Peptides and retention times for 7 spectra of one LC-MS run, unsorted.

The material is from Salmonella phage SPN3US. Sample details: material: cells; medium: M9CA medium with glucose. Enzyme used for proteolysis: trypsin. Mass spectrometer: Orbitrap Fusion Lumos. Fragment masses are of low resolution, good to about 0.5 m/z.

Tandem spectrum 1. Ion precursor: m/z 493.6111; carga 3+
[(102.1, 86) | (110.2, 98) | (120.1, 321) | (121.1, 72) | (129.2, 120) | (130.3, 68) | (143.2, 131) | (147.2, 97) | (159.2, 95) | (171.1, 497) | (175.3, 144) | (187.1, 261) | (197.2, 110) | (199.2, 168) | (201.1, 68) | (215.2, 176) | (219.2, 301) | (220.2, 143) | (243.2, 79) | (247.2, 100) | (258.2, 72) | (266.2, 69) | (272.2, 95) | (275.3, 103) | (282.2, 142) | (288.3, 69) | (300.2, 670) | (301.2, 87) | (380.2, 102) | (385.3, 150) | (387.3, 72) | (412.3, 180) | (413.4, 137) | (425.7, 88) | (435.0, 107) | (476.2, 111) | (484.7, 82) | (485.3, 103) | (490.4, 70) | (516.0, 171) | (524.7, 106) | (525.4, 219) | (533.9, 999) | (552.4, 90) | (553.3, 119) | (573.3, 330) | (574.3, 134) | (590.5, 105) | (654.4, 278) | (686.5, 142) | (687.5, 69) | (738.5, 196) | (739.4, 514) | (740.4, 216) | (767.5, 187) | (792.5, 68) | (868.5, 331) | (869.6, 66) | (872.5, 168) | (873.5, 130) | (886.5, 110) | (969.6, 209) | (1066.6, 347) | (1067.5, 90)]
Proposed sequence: LGEIPTTIELHQK (almost certain)
Annotated peaks:
[(102.1, 86) unknown | (110.2, 98) imm(H) | (120.1, 321) unknown | (121.1, 72) unknown | (129.2, 120) unknown | (130.3, 68) unknown | (143.2, 131) a2 | (147.2, 97) y1 | (159.2, 95) unknown | (171.1, 497) b2 | (175.3, 144) unknown | (187.1, 261) unknown | (197.2, 110) unknown | (199.2, 168) unknown | (201.1, 68) unknown | (215.2, 176) unknown | (219.2, 301) unknown | (220.2, 143) unknown | (243.2, 79) unknown | (247.2, 100) unknown | (258.2, 72) y2-NH3 | (266.2, 69) unknown | (272.2, 95) a3 | (275.3, 103) y2 | (282.2, 142) b3-H2O | (288.3, 69) unknown | (300.2, 670) b3 | (301.2, 87) unknown | (380.2, 102) unknown | (385.3, 150) a4 | (387.3, 72) unknown | (412.3, 180) y3 | (413.4, 137) unknown | (425.7, 88) unknown | (435.0, 107) y7(2+) | (476.2, 111) unknown | (484.7, 82) unknown | (485.3, 103) y8(2+) | (490.4, 70) unknown | (516.0, 171) unknown | (524.7, 106) unknown | (525.4, 219) unknown | (533.9, 999) y9(2+) | (552.4, 90) unknown | (553.3, 119) unknown | (573.3, 330) unknown | (574.3, 134) unknown | (590.5, 105) y10(2+) | (654.4, 278) y5 | (686.5, 142) unknown | (687.5, 69) unknown | (738.5, 196) unknown | (739.4, 514) unknown | (740.4, 216) unknown | (767.5, 187) y6 | (792.5, 68) unknown | (868.5, 331) y7 | (869.6, 66) y7 M+1 | (872.5, 168) unknown | (873.5, 130) unknown | (886.5, 110) unknown | (969.6, 209) y8 | (1066.6, 347) y9 | (1067.5, 90) unknown]
Recorded at 57.5 min

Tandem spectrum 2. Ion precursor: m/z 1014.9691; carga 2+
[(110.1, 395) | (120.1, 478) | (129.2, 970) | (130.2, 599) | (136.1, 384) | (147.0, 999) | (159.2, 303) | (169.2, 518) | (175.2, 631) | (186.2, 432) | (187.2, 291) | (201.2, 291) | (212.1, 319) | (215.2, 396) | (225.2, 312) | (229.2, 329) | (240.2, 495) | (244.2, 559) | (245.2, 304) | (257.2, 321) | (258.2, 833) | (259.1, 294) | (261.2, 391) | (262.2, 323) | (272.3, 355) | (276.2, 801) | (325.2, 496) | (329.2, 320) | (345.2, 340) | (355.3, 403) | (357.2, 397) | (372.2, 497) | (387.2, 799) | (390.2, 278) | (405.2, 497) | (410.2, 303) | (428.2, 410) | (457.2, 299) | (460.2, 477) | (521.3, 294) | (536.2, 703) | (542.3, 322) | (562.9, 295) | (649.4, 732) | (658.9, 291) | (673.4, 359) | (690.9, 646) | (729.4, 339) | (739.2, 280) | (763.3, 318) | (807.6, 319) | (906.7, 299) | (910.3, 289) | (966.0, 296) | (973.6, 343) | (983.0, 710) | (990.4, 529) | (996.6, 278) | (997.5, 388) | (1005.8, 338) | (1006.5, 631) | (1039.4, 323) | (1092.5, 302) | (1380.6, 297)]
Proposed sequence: GQASLDRFDFQDLMEEK (almost certain)
Annotated peaks:
[(110.1, 395) unknown | (120.1, 478) imm(F) | (129.2, 970) unknown | (130.2, 599) unknown | (136.1, 384) unknown | (147.0, 999) y1 | (159.2, 303) unknown | (169.2, 518) unknown | (175.2, 631) unknown | (186.2, 432) b2 | (187.2, 291) unknown | (201.2, 291) unknown | (212.1, 319) unknown | (215.2, 396) unknown | (225.2, 312) unknown | (229.2, 329) a3 | (240.2, 495) unknown | (244.2, 559) unknown | (245.2, 304) unknown | (257.2, 321) b3 | (258.2, 833) unknown | (259.1, 294) unknown | (261.2, 391) unknown | (262.2, 323) unknown | (272.3, 355) unknown | (276.2, 801) y2 | (325.2, 496) unknown | (329.2, 320) unknown | (345.2, 340) unknown | (355.3, 403) unknown | (357.2, 397) unknown | (372.2, 497) unknown | (387.2, 799) unknown | (390.2, 278) unknown | (405.2, 497) y3 | (410.2, 303) unknown | (428.2, 410) unknown | (457.2, 299) b5 | (460.2, 477) unknown | (521.3, 294) unknown | (536.2, 703) y4 | (542.3, 322) unknown | (562.9, 295) unknown | (649.4, 732) y5 | (658.9, 291) unknown | (673.4, 359) unknown | (690.9, 646) unknown | (729.4, 339) y11(2+) | (739.2, 280) unknown | (763.3, 318) unknown | (807.6, 319) unknown | (906.7, 299) unknown | (910.3, 289) unknown | (966.0, 296) unknown | (973.6, 343) unknown | (983.0, 710) unknown | (990.4, 529) b9 | (996.6, 278) unknown | (997.5, 388) unknown | (1005.8, 338) prec-H2O(2+) | (1006.5, 631) unknown | (1039.4, 323) y8 | (1092.5, 302) unknown | (1380.6, 297) b12]
Recorded at 78.3 min

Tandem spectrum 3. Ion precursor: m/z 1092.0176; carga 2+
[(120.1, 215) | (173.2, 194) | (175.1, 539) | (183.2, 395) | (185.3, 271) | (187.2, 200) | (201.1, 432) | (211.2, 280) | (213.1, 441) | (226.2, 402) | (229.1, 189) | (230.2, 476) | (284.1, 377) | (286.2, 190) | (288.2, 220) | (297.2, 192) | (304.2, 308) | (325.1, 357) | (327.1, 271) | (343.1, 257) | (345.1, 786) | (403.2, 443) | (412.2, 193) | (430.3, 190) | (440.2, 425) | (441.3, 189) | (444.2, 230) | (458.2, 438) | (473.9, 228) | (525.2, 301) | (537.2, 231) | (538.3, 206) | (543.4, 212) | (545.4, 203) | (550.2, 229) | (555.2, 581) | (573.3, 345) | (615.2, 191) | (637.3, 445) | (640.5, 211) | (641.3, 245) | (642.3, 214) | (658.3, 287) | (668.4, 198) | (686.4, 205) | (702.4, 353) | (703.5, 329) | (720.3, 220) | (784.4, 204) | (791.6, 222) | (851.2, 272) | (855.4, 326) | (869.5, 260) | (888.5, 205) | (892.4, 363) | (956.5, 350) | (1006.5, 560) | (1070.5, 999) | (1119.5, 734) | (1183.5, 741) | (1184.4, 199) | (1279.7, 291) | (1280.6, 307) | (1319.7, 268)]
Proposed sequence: EVNDDLNSIINTAM[Oxidation]SFVER (almost certain)
Annotated peaks:
[(120.1, 215) imm(F) | (173.2, 194) unknown | (175.1, 539) y1 | (183.2, 395) unknown | (185.3, 271) unknown | (187.2, 200) unknown | (201.1, 432) a2 | (211.2, 280) b2-H2O | (213.1, 441) unknown | (226.2, 402) unknown | (229.1, 189) b2 | (230.2, 476) unknown | (284.1, 377) unknown | (286.2, 190) y2-H2O | (288.2, 220) unknown | (297.2, 192) unknown | (304.2, 308) y2 | (325.1, 357) b3-H2O | (327.1, 271) unknown | (343.1, 257) b3 | (345.1, 786) unknown | (403.2, 443) y3 | (412.2, 193) unknown | (430.3, 190) a4 | (440.2, 425) b4-H2O | (441.3, 189) unknown | (444.2, 230) unknown | (458.2, 438) b4 | (473.9, 228) unknown | (525.2, 301) unknown | (537.2, 231) unknown | (538.3, 206) unknown | (543.4, 212) unknown | (545.4, 203) unknown | (550.2, 229) y4 | (555.2, 581) b5-H2O | (573.3, 345) b5 | (615.2, 191) unknown | (637.3, 445) y5 | (640.5, 211) unknown | (641.3, 245) unknown | (642.3, 214) unknown | (658.3, 287) a6 | (668.4, 198) b6-H2O | (686.4, 205) b6 | (702.4, 353) unknown | (703.5, 329) unknown | (720.3, 220) unknown | (784.4, 204) y6 | (791.6, 222) unknown | (851.2, 272) unknown | (855.4, 326) y7 | (869.5, 260) b8-H2O | (888.5, 205) unknown | (892.4, 363) unknown | (956.5, 350) y8 | (1006.5, 560) unknown | (1070.5, 999) y9 | (1119.5, 734) unknown | (1183.5, 741) y10 | (1184.4, 199) y10 M+1 | (1279.7, 291) y11-NH3 | (1280.6, 307) unknown | (1319.7, 268) unknown]
Recorded at 109.3 min

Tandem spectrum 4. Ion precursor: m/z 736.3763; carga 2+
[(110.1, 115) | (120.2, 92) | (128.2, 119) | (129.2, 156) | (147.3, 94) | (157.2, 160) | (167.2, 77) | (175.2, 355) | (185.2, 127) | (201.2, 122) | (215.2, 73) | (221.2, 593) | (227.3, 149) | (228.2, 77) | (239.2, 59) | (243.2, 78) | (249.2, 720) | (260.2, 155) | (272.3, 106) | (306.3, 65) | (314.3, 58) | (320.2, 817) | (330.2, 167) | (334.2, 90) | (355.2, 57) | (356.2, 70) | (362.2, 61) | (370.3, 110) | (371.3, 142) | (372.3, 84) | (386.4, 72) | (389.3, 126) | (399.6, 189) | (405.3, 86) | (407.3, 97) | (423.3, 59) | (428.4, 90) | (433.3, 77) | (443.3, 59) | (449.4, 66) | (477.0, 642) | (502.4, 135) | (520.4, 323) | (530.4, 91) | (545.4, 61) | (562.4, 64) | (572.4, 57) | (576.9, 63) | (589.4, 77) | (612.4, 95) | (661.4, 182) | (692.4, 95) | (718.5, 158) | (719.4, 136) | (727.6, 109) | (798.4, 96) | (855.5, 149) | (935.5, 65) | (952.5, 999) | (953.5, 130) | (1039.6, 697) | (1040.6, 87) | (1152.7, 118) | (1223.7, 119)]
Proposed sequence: TFAISPGHMNQLR (almost certain)
Annotated peaks:
[(110.1, 115) imm(H) | (120.2, 92) imm(F) | (128.2, 119) unknown | (129.2, 156) unknown | (147.3, 94) unknown | (157.2, 160) y1-H2O | (167.2, 77) unknown | (175.2, 355) y1 | (185.2, 127) unknown | (201.2, 122) unknown | (215.2, 73) unknown | (221.2, 593) a2 | (227.3, 149) unknown | (228.2, 77) unknown | (239.2, 59) unknown | (243.2, 78) unknown | (249.2, 720) b2 | (260.2, 155) unknown | (272.3, 106) unknown | (306.3, 65) unknown | (314.3, 58) unknown | (320.2, 817) b3 | (330.2, 167) unknown | (334.2, 90) unknown | (355.2, 57) unknown | (356.2, 70) unknown | (362.2, 61) unknown | (370.3, 110) unknown | (371.3, 142) unknown | (372.3, 84) unknown | (386.4, 72) unknown | (389.3, 126) unknown | (399.6, 189) unknown | (405.3, 86) a4 | (407.3, 97) unknown | (423.3, 59) unknown | (428.4, 90) y7(2+) | (433.3, 77) b4 | (443.3, 59) unknown | (449.4, 66) unknown | (477.0, 642) y8(2+) | (502.4, 135) b5-H2O | (520.4, 323) b5 | (530.4, 91) y4 | (545.4, 61) unknown | (562.4, 64) unknown | (572.4, 57) unknown | (576.9, 63) y10(2+) | (589.4, 77) a6 | (612.4, 95) y11(2+) | (661.4, 182) y5 | (692.4, 95) unknown | (718.5, 158) unknown | (719.4, 136) unknown | (727.6, 109) prec-H2O(2+) | (798.4, 96) y6 | (855.5, 149) y7 | (935.5, 65) y8-NH3 | (952.5, 999) y8 | (953.5, 130) y8 M+1 | (1039.6, 697) y9 | (1040.6, 87) y9 M+1 | (1152.7, 118) y10 | (1223.7, 119) y11]
Recorded at 53.2 min

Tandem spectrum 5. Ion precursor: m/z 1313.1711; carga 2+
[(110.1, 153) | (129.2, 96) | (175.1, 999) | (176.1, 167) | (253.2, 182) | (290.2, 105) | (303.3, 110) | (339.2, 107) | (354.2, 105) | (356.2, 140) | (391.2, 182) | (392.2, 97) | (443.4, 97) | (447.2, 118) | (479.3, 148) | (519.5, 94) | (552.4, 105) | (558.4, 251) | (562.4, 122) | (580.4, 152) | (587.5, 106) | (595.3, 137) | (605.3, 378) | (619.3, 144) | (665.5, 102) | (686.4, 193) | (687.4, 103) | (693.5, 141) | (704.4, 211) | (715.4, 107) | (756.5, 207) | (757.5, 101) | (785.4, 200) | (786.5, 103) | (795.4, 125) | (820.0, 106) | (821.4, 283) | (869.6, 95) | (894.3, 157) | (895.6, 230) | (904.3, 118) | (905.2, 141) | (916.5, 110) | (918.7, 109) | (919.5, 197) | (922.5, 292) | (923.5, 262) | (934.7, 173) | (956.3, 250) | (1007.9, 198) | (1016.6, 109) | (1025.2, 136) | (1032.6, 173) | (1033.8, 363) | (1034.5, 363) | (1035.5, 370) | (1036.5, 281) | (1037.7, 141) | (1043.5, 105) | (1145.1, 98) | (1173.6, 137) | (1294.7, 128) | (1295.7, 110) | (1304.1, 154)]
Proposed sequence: LLHDTLQIYEDQLSSLHNDSKR (almost certain)
Annotated peaks:
[(110.1, 153) imm(H) | (129.2, 96) unknown | (175.1, 999) y1 | (176.1, 167) unknown | (253.2, 182) unknown | (290.2, 105) unknown | (303.3, 110) y2 | (339.2, 107) unknown | (354.2, 105) unknown | (356.2, 140) unknown | (391.2, 182) unknown | (392.2, 97) unknown | (443.4, 97) unknown | (447.2, 118) unknown | (479.3, 148) b4 | (519.5, 94) unknown | (552.4, 105) a5 | (558.4, 251) unknown | (562.4, 122) b5-H2O | (580.4, 152) b5 | (587.5, 106) unknown | (595.3, 137) unknown | (605.3, 378) unknown | (619.3, 144) y5 | (665.5, 102) a6 | (686.4, 193) unknown | (687.4, 103) unknown | (693.5, 141) b6 | (704.4, 211) unknown | (715.4, 107) unknown | (756.5, 207) y6 | (757.5, 101) y6 M+1 | (785.4, 200) unknown | (786.5, 103) unknown | (795.4, 125) unknown | (820.0, 106) unknown | (821.4, 283) b7 | (869.6, 95) y7 | (894.3, 157) unknown | (895.6, 230) unknown | (904.3, 118) unknown | (905.2, 141) unknown | (916.5, 110) b8-H2O | (918.7, 109) unknown | (919.5, 197) unknown | (922.5, 292) unknown | (923.5, 262) unknown | (934.7, 173) b8 | (956.3, 250) y8 | (1007.9, 198) unknown | (1016.6, 109) unknown | (1025.2, 136) unknown | (1032.6, 173) unknown | (1033.8, 363) unknown | (1034.5, 363) unknown | (1035.5, 370) unknown | (1036.5, 281) unknown | (1037.7, 141) unknown | (1043.5, 105) y9 | (1145.1, 98) unknown | (1173.6, 137) unknown | (1294.7, 128) unknown | (1295.7, 110) unknown | (1304.1, 154) prec-H2O(2+)]
Recorded at 74.2 min

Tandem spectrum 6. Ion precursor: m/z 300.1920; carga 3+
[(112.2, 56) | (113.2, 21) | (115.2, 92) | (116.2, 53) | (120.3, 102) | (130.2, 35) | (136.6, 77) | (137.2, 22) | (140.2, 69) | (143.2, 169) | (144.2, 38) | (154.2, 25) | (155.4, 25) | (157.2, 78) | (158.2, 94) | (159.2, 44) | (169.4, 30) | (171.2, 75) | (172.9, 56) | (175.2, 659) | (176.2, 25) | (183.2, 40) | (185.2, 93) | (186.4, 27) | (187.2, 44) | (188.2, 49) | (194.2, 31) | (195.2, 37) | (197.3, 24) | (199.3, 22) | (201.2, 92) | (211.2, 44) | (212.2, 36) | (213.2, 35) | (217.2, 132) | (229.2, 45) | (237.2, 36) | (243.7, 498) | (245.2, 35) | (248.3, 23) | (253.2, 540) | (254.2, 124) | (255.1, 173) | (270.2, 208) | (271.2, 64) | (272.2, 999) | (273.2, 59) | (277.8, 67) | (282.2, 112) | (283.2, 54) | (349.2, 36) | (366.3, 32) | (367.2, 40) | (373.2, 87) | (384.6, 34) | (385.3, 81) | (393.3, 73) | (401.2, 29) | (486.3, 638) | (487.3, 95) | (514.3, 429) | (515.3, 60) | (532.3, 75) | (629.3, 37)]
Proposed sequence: IRPFLPR (almost certain)
Annotated peaks:
[(112.2, 56) unknown | (113.2, 21) unknown | (115.2, 92) unknown | (116.2, 53) unknown | (120.3, 102) imm(F) | (130.2, 35) unknown | (136.6, 77) unknown | (137.2, 22) unknown | (140.2, 69) unknown | (143.2, 169) unknown | (144.2, 38) unknown | (154.2, 25) unknown | (155.4, 25) unknown | (157.2, 78) unknown | (158.2, 94) y1-NH3 | (159.2, 44) unknown | (169.4, 30) unknown | (171.2, 75) unknown | (172.9, 56) unknown | (175.2, 659) y1 | (176.2, 25) unknown | (183.2, 40) unknown | (185.2, 93) unknown | (186.4, 27) unknown | (187.2, 44) unknown | (188.2, 49) unknown | (194.2, 31) unknown | (195.2, 37) unknown | (197.3, 24) unknown | (199.3, 22) unknown | (201.2, 92) unknown | (211.2, 44) unknown | (212.2, 36) unknown | (213.2, 35) unknown | (217.2, 132) unknown | (229.2, 45) unknown | (237.2, 36) unknown | (243.7, 498) unknown | (245.2, 35) unknown | (248.3, 23) unknown | (253.2, 540) b2-NH3 | (254.2, 124) unknown | (255.1, 173) y2-NH3 | (270.2, 208) b2 | (271.2, 64) unknown | (272.2, 999) y2 | (273.2, 59) unknown | (277.8, 67) unknown | (282.2, 112) unknown | (283.2, 54) unknown | (349.2, 36) b3-H2O | (366.3, 32) unknown | (367.2, 40) unknown | (373.2, 87) unknown | (384.6, 34) unknown | (385.3, 81) y3 | (393.3, 73) unknown | (401.2, 29) unknown | (486.3, 638) unknown | (487.3, 95) unknown | (514.3, 429) b4 | (515.3, 60) unknown | (532.3, 75) y4 | (629.3, 37) y5]
Recorded at 44.8 min

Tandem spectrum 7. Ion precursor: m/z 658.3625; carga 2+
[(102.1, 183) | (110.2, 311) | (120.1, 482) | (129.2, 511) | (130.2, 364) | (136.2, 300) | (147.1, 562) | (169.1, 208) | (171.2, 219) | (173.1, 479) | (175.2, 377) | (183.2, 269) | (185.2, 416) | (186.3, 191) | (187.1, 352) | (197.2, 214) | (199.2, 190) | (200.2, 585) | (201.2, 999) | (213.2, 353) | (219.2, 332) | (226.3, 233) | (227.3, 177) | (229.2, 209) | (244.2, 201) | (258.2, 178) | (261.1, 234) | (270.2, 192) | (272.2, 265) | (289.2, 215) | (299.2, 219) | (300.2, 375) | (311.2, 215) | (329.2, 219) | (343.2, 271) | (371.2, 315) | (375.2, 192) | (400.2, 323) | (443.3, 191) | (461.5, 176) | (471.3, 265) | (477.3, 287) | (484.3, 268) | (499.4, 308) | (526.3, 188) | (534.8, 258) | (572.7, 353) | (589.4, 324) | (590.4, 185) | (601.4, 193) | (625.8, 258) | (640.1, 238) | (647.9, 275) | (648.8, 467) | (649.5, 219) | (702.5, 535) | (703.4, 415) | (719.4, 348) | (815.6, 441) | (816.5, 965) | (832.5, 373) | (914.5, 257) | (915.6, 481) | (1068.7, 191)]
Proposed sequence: ADIAIIATAANGSK (highly likely)
Annotated peaks:
[(102.1, 183) unknown | (110.2, 311) unknown | (120.1, 482) unknown | (129.2, 511) y1-H2O | (130.2, 364) unknown | (136.2, 300) unknown | (147.1, 562) y1 | (169.1, 208) b2-H2O | (171.2, 219) unknown | (173.1, 479) unknown | (175.2, 377) unknown | (183.2, 269) unknown | (185.2, 416) unknown | (186.3, 191) unknown | (187.1, 352) b2 | (197.2, 214) unknown | (199.2, 190) unknown | (200.2, 585) unknown | (201.2, 999) unknown | (213.2, 353) unknown | (219.2, 332) unknown | (226.3, 233) unknown | (227.3, 177) unknown | (229.2, 209) unknown | (244.2, 201) unknown | (258.2, 178) unknown | (261.1, 234) unknown | (270.2, 192) unknown | (272.2, 265) a3 | (289.2, 215) unknown | (299.2, 219) unknown | (300.2, 375) b3 | (311.2, 215) unknown | (329.2, 219) unknown | (343.2, 271) a4 | (371.2, 315) b4 | (375.2, 192) unknown | (400.2, 323) unknown | (443.3, 191) unknown | (461.5, 176) unknown | (471.3, 265) unknown | (477.3, 287) unknown | (484.3, 268) b5 | (499.4, 308) unknown | (526.3, 188) unknown | (534.8, 258) unknown | (572.7, 353) unknown | (589.4, 324) unknown | (590.4, 185) unknown | (601.4, 193) unknown | (625.8, 258) unknown | (640.1, 238) unknown | (647.9, 275) unknown | (648.8, 467) unknown | (649.5, 219) prec-H2O(2+) | (702.5, 535) unknown | (703.4, 415) unknown | (719.4, 348) y8 | (815.6, 441) unknown | (816.5, 965) unknown | (832.5, 373) y9 | (914.5, 257) unknown | (915.6, 481) unknown | (1068.7, 191) unknown]
Recorded at 56.5 min